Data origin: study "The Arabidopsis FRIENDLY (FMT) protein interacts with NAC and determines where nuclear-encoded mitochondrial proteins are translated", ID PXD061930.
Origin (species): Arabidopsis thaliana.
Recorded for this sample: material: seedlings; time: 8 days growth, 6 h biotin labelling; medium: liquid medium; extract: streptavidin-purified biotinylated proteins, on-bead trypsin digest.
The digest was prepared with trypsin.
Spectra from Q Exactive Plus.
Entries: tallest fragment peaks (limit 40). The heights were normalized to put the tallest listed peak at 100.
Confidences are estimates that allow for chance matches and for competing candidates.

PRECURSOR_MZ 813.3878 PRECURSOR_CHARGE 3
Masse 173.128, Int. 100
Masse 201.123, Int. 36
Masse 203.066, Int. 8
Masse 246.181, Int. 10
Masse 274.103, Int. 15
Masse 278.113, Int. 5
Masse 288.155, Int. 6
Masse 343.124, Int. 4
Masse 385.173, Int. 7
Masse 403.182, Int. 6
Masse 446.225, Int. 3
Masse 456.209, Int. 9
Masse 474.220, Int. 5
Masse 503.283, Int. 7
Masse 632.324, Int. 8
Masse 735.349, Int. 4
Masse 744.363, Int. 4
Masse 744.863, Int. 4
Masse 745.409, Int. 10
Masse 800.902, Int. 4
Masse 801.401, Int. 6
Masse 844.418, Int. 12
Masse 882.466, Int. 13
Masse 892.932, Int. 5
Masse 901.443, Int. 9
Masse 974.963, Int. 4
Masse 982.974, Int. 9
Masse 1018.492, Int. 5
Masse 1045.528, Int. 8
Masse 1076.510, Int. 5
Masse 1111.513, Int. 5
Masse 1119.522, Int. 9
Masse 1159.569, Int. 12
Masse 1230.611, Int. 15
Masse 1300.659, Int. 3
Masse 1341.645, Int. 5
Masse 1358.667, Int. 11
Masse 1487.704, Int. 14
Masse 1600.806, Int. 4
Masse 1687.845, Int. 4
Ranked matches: {"SLSDAYNSLEQANYHLEQEVK": "firm, 99%"}
PTMs: none; Explained intensity: 95%; Bonds covered: 17 of 20; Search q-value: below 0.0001; Neutral mass: 2437.142 Da
Assigned peaks: {"173.128": "a2", "201.123": "b2", "203.066": "SD internal", "246.181": "y2", "274.103": "SDA internal", "278.113": "YN internal", "288.155": "b3", "385.173": "b4-18", "403.182": "b4", "446.225": "a5", "456.209": "b5-18", "474.220": "b5", "503.283": "y4", "632.324": "y5", "735.349": "y12-18(2+)", "744.363": "y12(2+)", "744.863": "y12(2+) isotope", "745.409": "y6", "800.902": "y13(2+)", "801.401": "y13(2+) isotope", "844.418": "y14(2+)", "882.466": "y7", "892.932": "y15-17(2+)", "901.443": "y15(2+)", "982.974": "y16(2+)", "1018.492": "y17(2+)", "1045.528": "y8", "1119.522": "y19(2+)", "1159.569": "y9", "1230.611": "y10", "1341.645": "y11-17", "1358.667": "y11", "1487.704": "y12", "1600.806": "y13", "1687.845": "y14"}